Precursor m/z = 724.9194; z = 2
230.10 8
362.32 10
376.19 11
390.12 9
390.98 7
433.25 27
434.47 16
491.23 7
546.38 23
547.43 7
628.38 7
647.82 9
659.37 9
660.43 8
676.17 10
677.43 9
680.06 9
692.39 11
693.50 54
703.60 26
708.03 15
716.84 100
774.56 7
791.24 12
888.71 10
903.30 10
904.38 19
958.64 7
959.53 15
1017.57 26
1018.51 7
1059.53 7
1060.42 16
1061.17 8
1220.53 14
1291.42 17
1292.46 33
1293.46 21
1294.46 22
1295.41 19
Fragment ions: 376.19 = y1 +K[TMT6plex] | 433.25 = y2 +G | 546.38 = y3 +L | 659.37 = y4 +L | 958.64 = y7 +ANN | 1059.53 = y8 +T | 390.12 = b1 +[TMT6plex]-C[Carbamidomethyl] | 491.23 = b2 +T | 676.17 = b4 +AN | 903.30 = b6 +NL | 362.32 = a1 | 716.84 = prec-NH3^2+ | 547.43 = y3 iso1
Peptide: [TMT6plex]-C[Carbamidomethyl]TANNLLGK[TMT6plex] (99%)
Formula: C56[13C]8H111N15[15N]2O18S
Theoretical neutral mass: 1447.8223 Da
Precursor error: +1.4 ppm
Bond coverage: 7 of 8
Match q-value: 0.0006
From protein: Neural cell adhesion molecule L1-like protein (Chl1, P70232)
Location: 310-318
Taxon: Mus musculus
Observed mass: 1447.824 Da
Order not fixed by the main ion series: A3-N4

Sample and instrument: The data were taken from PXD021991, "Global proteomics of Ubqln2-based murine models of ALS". Species listed for the study: Homo sapiens and Mus musculus. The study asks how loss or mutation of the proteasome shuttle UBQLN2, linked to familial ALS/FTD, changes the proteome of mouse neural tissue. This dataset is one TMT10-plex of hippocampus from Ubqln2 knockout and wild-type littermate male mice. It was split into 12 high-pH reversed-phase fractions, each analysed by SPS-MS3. Recorded for this sample: material: hippocampus; tmt channels: Ubqln2 knockout and wild type littermates mixed; method: TMT10-plex SPS-MS3, Orbitrap Fusion; fraction: 2. Enzymatic digestion was performed using trypsin. Fragmentation | CID. Fragment masses are of low resolution, good to about 0.5 m/z.